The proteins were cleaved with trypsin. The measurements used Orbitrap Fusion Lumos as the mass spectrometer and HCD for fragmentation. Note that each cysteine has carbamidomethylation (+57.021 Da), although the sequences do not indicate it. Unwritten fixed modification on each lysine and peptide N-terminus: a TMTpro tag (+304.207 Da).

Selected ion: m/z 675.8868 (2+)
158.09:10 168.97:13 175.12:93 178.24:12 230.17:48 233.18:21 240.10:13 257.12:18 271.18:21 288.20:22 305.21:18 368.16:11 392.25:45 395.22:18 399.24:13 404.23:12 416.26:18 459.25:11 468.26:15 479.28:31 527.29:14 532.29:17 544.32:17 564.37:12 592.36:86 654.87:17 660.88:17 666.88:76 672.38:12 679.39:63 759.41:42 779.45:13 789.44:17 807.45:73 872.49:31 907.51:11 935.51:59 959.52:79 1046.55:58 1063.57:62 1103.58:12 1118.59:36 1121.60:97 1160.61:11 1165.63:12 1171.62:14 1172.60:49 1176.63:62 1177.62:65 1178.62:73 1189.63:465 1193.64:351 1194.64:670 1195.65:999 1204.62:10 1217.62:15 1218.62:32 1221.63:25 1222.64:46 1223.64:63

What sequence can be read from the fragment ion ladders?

Neutral mass 1349.759 Da (precursor m/z 675.8868, 2+).

Reading the y ions from the C-terminus, with water plus a proton (19.018) as the start:
y1 175.12: +156.10 = R
y2 288.20: +113.08 = L/I
y3 416.26: +128.06 = Q
y4 544.32: +128.06 = Q
y5 672.38: +128.06 = Q
y6 759.41: +87.03 = S
y7 872.49: +113.08 = L/I
y8 959.52: +87.03 = S
Step from the final y ion to the whole peptide (MH+): 391.25 = S with the terminal +304.21

b ladder (N-terminus first), start = proton (1.007):
b1 392.25: +391.24 = S with the terminal +304.21
b2 479.28: +87.03 = S
b3 592.36: +113.08 = L/I
b4 679.39: +87.03 = S
b5 807.45: +128.06 = Q
b6 935.51: +128.06 = Q
b7 1063.57: +128.06 = Q
End of the b ladder to MH+ - H2O: 269.19 = perhaps L/I + R (order unknown)

The spectrum is assigned to SSLSQQQLR, calculated mass 1349.759 Da. The mass differences alone cannot distinguish L from I.

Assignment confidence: 0.99
Fragment ions:
m/z 175.12: y(1)
m/z 592.36: b(3)
m/z 959.52: y(8)
m/z 666.88: p-H2O 2+
m/z 807.45: b(5)
m/z 679.39: b(4)
m/z 1063.57: b(7)
m/z 935.51: b(6)
m/z 392.25: b(1)
m/z 759.41: y(6)
m/z 479.28: b(2)
m/z 872.49: y(7)
m/z 288.20: y(2)
m/z 271.18: y(2)-NH3
m/z 416.26: y(3)
m/z 305.21: cleaved tag
m/z 789.44: b(5)-H2O
m/z 544.32: y(4)
m/z 527.29: y(4)-NH3
m/z 779.45: a(5)
m/z 399.24: y(3)-NH3
m/z 564.37: a(3)
m/z 672.38: y(5)
m/z 907.51: a(6)
m/z 158.09: y(1)-NH3